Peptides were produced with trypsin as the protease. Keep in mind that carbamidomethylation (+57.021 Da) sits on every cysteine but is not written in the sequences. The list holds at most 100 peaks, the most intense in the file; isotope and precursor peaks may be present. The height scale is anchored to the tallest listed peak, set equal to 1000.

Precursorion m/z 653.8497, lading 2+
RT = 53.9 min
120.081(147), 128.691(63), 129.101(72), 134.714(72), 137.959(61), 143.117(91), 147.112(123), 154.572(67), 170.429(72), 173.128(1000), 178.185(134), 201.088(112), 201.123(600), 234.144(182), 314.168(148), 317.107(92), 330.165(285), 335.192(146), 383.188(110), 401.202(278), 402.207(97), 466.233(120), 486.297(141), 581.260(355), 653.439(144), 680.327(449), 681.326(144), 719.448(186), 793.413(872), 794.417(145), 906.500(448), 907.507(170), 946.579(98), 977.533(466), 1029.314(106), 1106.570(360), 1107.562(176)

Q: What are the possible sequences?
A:
1) SLEAILVDMTSK: 0.99

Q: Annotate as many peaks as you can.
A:
129.101	y1-H2O
147.112	y1
173.128	a2
201.088	EA internal
201.123	b2
234.144	y2
314.168	LEA internal
330.165	b3
335.192	y3
383.188	b4-H2O
401.202	b4
402.207	b4 iso1
466.233	y4
581.260	y5
680.327	y6
681.326	y6 iso1
793.413	y7
794.417	y7 iso1
906.500	y8
907.507	y8 iso1
977.533	y9
1106.570	y10

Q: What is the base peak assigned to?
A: m/z 173.128: a2, the first 2 residues (SL), charge 1+, minus CO.

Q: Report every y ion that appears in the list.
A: y1, y2, y3, y4, y5, y6, y7, y8, y9 and y10.